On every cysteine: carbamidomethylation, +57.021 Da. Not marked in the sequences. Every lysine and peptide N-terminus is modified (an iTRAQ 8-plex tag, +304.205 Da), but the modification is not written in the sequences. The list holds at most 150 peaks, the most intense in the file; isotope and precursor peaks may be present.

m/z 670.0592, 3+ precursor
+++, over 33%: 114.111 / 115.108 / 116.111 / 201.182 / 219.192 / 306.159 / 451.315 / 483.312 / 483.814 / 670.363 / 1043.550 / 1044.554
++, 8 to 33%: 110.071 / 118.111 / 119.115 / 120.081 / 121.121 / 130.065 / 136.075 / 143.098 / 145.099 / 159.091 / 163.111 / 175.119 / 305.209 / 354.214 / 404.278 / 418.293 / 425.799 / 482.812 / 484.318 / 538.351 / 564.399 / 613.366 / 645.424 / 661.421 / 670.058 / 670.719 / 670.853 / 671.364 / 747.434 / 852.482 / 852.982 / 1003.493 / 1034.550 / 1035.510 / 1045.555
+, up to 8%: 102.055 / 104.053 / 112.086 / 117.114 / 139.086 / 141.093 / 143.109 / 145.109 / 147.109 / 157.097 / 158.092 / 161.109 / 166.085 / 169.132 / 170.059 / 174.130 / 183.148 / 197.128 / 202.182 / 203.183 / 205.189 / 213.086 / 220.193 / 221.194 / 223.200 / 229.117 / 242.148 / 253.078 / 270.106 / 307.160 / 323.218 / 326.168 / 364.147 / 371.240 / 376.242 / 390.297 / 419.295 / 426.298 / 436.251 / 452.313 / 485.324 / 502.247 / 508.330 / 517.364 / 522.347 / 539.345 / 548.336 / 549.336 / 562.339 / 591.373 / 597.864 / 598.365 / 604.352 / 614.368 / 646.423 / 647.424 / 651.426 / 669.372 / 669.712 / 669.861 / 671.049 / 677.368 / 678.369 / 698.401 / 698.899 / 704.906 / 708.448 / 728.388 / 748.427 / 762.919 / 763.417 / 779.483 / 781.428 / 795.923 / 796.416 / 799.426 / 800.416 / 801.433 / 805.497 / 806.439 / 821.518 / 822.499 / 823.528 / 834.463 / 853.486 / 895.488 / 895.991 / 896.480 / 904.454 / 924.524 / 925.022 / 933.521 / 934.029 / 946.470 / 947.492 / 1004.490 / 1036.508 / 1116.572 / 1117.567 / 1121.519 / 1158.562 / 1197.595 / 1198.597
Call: LKDPFADELPVR (prob. 99%)
Modified residues: only the fixed ones; Mass error: -2.8 ppm; Explained intensity: 47%; Bonds covered: 9 of 11; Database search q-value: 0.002; Measured neutral mass: 2007.156 Da
Ion assignments: 175.119 is y1 +R, 371.240 is y3 +PV, 613.366 is y5 +EL, 728.388 is y6 +D, 799.426 is y7 +A, 1043.550 is y9 +PF, 1158.562 is y10 +D, 795.923 is y11^2 +K, 418.293 is b1 +L, 425.799 is b2^2 +K, 483.312 is b3^2 +D, 698.401 is b7^2, 762.919 is b8^2 +E, 158.092 is y1-17, 354.214 is y3-17, 781.428 is y7-18, 390.297 is a1, 670.058 is precursor^3, 102.055 is imm. E, 112.086 is imm. R-17, 305.209 is tag ion, 114.111 is reporter, 115.108 is reporter, 116.111 is reporter, 117.114 is reporter, 118.111 is reporter, 119.115 is reporter, 121.121 is reporter, 419.295 is b1 13C, 426.298 is b2^2 13C, 483.814 is b3^2 13C, 484.318 is b3^2 13C2, 614.368 is y5 13C, 698.899 is b7^2 13C, 763.417 is b8^2 13C, 1044.554 is y9 13C, 1045.555 is y9 13C2

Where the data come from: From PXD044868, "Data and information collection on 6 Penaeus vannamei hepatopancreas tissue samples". Material from Penaeus vannamei was analysed. Conditions of this sample: material: hepatopancreas; treatment: white spot syndrome virus infection; time: 12 h post infection. Enzymatic digestion was performed using trypsin. MS instrument: Q Exactive HF.